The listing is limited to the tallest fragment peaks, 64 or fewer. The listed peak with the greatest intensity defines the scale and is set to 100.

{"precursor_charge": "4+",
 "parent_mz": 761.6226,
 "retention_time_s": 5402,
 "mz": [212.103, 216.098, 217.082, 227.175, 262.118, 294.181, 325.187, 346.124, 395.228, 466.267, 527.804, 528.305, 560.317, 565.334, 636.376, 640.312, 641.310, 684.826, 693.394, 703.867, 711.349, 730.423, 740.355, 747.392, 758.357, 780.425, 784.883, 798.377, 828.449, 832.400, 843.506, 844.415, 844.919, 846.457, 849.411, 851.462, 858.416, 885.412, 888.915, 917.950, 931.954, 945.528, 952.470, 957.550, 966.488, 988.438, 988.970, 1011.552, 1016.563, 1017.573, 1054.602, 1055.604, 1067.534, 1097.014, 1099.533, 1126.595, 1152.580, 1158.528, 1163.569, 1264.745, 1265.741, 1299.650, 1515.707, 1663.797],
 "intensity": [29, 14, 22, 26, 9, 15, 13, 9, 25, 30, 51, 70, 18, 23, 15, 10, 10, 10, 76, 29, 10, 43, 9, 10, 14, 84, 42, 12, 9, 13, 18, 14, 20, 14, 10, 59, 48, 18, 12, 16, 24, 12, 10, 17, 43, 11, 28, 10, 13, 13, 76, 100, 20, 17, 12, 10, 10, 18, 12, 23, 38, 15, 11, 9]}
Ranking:
1) TVSEELDKHLFGPDFFNTDASGAVATFK (99%)
Theoretical neutral mass: 3042.4611 Da
Error: +0.1 ppm
Matched intensity: 44%
Cleavages seen: 15 of 27
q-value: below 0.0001
Protein's organism: Paracoccus denitrificans
Measured neutral mass: 3042.461 Da
Fragment assignments: 216.098 internal-NT, 217.082 internal-SE, 262.118 internal-FN, 294.181 y(2), 346.124 internal-SEE, 395.228 y(3), 466.267 y(4), 565.334 y(5), 636.376 y(6), 641.310 b(6)-H2O, 693.394 y(7), 780.425 y(8), 784.883 b(14)++, 849.411 b(15)-H2O++, 851.462 y(9), 858.416 b(15)++, 885.412 b(8)-NH3, 931.954 b(16)++, 966.488 y(10), 988.970 b(17)++, 1067.534 y(11), 1097.014 b(19)++, 1152.580 b(10), 1163.569 y(12)-H2O, 1299.650 b(11)
Likely interfering peptide: ILISDVQGNAISWSSAGTMGFK (3+, m/z 761.39): 227.175 b(2), 640.312 y(6), 711.349 y(7), 798.377 y(8), 1011.552 b(10), 1158.528 y(11)

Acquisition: This one is from Paracoccus denitrificans SD1. Sample conditions: material: cells. Peptides were generated by digestion with trypsin. Acquired on Orbitrap Exploris 480 with HCD.